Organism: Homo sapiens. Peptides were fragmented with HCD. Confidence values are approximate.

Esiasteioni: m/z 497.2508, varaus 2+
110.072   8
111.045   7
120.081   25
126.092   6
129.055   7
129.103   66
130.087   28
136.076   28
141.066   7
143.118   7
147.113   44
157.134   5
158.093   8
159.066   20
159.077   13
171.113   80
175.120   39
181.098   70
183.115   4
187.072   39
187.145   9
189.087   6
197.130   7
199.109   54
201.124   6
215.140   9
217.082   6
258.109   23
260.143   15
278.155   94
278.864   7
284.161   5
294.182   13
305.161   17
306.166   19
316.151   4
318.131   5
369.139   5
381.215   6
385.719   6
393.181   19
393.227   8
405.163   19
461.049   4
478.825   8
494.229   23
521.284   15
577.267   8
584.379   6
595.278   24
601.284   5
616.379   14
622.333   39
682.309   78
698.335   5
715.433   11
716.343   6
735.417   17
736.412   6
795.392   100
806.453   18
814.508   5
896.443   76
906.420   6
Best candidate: PTLSTTDMK
Est. probability: 0.99
PTMs: none | Theoretical neutral mass: 992.4848 Da | Explained intensity: 65% | Backbone bonds with an ion: 8 of 8 | From protein: Nuclear factor related to kappa-B-binding protein (NFRKB, Q6P4R8) | Protein's organism: Homo sapiens | Measured neutral mass: 992.487 Da
What each peak is: 147.113 is y1, 278.155 is y2, 393.181 is y3, 494.229 is y4, 595.278 is y5, 682.309 is y6, 795.392 is y7, 896.443 is y8, 199.109 is b2, 716.343 is b7, 129.103 is y1-H2O, 130.087 is y1-NH3, 260.143 is y2-H2O, 577.267 is y5-H2O, 181.098 is b2-H2O, 294.182 is b3-H2O, 381.215 is b4-H2O, 698.335 is b7-H2O, 171.113 is a2, 183.115 is internal LS-H2O, 187.145 is internal TL-CO, 189.087 is internal ST, 197.130 is internal TL-H2O, 201.124 is internal LS, 215.140 is internal TL, 217.082 is internal TD, 318.131 is internal TTD, 405.163 is internal STTD